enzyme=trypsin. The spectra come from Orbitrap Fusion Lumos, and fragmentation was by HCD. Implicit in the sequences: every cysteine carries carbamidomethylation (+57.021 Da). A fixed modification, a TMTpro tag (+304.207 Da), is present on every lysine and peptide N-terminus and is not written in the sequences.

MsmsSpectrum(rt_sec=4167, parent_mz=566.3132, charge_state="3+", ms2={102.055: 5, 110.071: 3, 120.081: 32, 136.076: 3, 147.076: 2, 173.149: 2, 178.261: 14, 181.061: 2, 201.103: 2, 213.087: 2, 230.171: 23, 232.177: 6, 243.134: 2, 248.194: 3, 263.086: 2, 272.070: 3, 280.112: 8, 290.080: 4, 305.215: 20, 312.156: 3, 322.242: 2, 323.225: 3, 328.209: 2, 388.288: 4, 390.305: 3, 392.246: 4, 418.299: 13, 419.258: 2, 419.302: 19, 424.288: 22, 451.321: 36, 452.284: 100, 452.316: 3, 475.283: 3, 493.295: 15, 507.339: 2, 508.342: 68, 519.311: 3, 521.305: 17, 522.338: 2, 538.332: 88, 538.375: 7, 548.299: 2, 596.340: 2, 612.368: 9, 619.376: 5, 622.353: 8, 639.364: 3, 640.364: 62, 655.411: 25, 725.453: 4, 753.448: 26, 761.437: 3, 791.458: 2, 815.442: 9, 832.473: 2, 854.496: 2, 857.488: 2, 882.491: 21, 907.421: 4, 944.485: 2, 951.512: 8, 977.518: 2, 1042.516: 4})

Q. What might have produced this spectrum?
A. STFIECFGK 99%

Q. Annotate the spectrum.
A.
102.055: imm. E
120.081: imm. F
243.134: IE internal
272.070: EC-H2O internal
290.080: EC internal
305.215: whole tag
328.209: y3(2+)
392.246: b1
451.321: y1
475.283: b2-H2O
493.295: b2
508.342: y2
612.368: a3
622.353: b3-H2O
640.364: b3
655.411: y3
725.453: a4
753.448: b4
815.442: y4
854.496: a5
882.491: b5
944.485: y5
1042.516: b6